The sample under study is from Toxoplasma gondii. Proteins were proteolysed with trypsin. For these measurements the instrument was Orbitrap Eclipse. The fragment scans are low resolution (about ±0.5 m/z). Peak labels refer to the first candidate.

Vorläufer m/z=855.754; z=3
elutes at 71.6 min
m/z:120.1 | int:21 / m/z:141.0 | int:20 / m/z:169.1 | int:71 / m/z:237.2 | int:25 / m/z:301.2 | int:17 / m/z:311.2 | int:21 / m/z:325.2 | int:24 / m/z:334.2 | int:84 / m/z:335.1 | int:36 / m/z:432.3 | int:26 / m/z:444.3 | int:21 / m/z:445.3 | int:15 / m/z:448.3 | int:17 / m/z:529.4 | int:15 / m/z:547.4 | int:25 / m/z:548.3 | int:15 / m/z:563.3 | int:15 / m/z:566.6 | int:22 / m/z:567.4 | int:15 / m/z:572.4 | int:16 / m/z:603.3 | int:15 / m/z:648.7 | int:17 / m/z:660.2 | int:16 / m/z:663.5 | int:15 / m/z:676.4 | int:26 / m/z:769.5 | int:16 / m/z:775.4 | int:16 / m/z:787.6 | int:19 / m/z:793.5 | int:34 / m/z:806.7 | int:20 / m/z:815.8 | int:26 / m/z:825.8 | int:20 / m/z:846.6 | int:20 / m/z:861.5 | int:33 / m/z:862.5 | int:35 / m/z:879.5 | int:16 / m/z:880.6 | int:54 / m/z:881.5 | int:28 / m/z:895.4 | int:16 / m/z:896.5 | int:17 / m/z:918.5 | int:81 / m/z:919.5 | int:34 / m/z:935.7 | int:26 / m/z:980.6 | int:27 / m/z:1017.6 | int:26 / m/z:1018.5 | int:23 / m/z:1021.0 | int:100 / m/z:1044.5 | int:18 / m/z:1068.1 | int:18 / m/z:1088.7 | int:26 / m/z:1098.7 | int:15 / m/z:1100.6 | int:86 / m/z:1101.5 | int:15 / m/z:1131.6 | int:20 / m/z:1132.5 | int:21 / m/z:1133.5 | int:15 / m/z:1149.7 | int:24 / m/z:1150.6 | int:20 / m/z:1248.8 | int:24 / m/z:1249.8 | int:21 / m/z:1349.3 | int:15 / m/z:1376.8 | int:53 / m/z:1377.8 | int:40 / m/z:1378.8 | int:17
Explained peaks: y4 432.3, y6 +EN[+0.9840] 676.4, y8 +GQ 861.5, y9 +G 918.5, y10 +V 1017.6, y11 +A 1088.7, y19(2+) 880.6, b13 1149.7, b4-H2O 311.2, b13-H2O 1131.6, b13-NH3 1132.5, a5 448.3, b6-H2O or y5-H2O 529.4, y5 or b6 547.4, Imm-F 120.1, y9 13C 919.5, b13-NH3 13C 1133.5, b13 13C 1150.6
Proposed sequence: GASLFATASQSGALGASAVGGQEN[+0.9840]GVEK
Posterior probability: 0.85
Modified residues: deamidation on N24 | Intensity explained: 29% | Bonds covered: 8 of 27 | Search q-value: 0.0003 | Taxon: Toxoplasma gondii | Precursor neutral mass: 2564.240 Da | Residues whose order the peaks leave open: G1-S9, Q10-A13, L14-S17, G21-Q22, E23-N24, G25-K28